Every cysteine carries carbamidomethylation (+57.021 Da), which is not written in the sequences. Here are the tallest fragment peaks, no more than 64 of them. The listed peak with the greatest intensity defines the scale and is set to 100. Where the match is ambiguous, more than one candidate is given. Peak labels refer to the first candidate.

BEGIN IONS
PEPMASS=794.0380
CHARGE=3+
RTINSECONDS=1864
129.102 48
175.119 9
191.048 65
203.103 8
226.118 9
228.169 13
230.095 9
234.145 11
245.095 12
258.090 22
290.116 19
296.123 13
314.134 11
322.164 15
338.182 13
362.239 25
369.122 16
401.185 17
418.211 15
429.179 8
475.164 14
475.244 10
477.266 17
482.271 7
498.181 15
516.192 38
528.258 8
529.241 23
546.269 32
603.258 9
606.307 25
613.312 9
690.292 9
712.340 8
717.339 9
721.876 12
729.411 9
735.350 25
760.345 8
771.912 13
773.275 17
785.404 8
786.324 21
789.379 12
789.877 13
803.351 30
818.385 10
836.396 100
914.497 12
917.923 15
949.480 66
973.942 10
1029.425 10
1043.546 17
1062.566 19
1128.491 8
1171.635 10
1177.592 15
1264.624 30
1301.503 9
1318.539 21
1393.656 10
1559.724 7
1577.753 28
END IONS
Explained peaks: 129.102 is y1-H2O; 191.048 is b1; 226.118 is b2-CH4SO; 228.169 is int. VK; 230.095 is int. PC-CO; 234.145 is y2; 258.090 is int. PC; 290.116 is b2; 296.123 is int. PSE-H2O; 314.134 is int. PSE; 322.164 is b5++; 362.239 is y3; 401.185 is b3-NH3; 418.211 is b3; 475.164 is int. TEED; 475.244 is y8++; 477.266 is y4; 482.271 is b4-CH4SO; 516.192 is int. PSESD; 528.258 is b4-H2O; 529.241 is b4-NH3; 546.269 is b4; 606.307 is y5; 717.339 is y6-H2O; 735.350 is y6; 786.324 is b6-NH3; 789.379 is y14++; 789.877 is y14++ iso1; 803.351 is b6; 818.385 is y7-H2O; 836.396 is y7; 917.923 is y16++; 949.480 is y8; 1062.566 is y9; 1177.592 is y10; 1264.624 is y11; 1301.503 is b11-NH3; 1318.539 is b11; 1393.656 is y12; 1577.753 is y14
Call: (+43.01)-M(+15.99)VKQPCPSESDIITEEDKSK
Posterior probability: 0.99
Lower-ranked matches: nothing close
PTMs: carbamylation on the N-terminus and oxidation on M1; Formula: C97H162N26O39S2; Theoretical neutral mass: 2379.0934 Da; Precursor mass error: -0.5 ppm; Share of listed intensity explained: 78%; Protein match: PC4 and SFRS1-interacting protein (PSIP1, O75475); Protein positions: 199-218; Organism: Homo sapiens

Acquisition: Sample from Homo sapiens. Enzyme: trypsin. How were the ions fragmented? By HCD.